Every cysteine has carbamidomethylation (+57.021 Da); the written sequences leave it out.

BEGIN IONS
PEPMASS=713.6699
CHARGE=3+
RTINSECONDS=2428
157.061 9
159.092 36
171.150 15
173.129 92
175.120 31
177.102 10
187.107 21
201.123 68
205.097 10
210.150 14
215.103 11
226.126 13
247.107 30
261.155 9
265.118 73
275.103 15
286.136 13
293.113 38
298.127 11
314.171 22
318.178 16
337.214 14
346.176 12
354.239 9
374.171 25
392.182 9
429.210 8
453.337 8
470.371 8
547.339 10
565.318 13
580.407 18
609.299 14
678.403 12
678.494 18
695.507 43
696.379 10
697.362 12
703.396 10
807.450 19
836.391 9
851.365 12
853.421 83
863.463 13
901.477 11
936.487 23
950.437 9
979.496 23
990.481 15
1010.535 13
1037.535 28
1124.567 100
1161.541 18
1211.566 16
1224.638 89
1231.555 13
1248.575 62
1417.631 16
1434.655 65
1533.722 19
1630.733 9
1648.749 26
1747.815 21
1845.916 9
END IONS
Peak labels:
261.16: y2
318.18: y3
609.30: y5
853.42: y7
990.48: y8
1161.54: y10
1248.58: y11
1434.66: y12
1533.72: y13
1648.75: y14
1747.82: y15
293.11: b2
392.18: b3
429.21: y4-NH3
836.39: y7-NH3
1231.56: y11-NH3
1417.63: y12-NH3
1630.73: y14-H2O
275.10: b2-H2O
374.17: b3-H2O
265.12: a2
314.17: internal VVD
159.09: Imm-W
Proposed sequence: EYVVDVWSGNHPFYQGNK
Confidence: 0.99
Modifications: none
Elemental formula: C99H135N25O29
Theoretical neutral mass: 2137.9858 Da
Backbone bonds with an ion: 12 of 17
Order not shown by the fragments: E1-Y2, G9-N10, P12-F13, Y14-Q15, N17-K18

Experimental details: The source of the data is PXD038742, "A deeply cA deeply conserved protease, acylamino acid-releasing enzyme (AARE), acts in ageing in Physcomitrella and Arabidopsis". The study examines the role of acylamino acid-releasing enzymes (AARE), proteases acting on oxidized proteins, in plant ageing in the moss Physcomitrella and in Arabidopsis. Proteomics here covers immunoprecipitations of Citrine-tagged PpAARE isoforms from Physcomitrella protonema to identify the tagged protein and its interaction partners, including other AARE isoforms. Protonema extracts; anti-GFP (GFP-Trap) immunoprecipitation of Citrine-tagged AARE; SDS-PAGE band excision or on-bead trypsin digestion, C18 StageTips; nanoLC-MS/MS on Orbitrap Q Exactive Plus; Mascot and MaxQuant label-free quantification. The proteins had been digested by trypsin.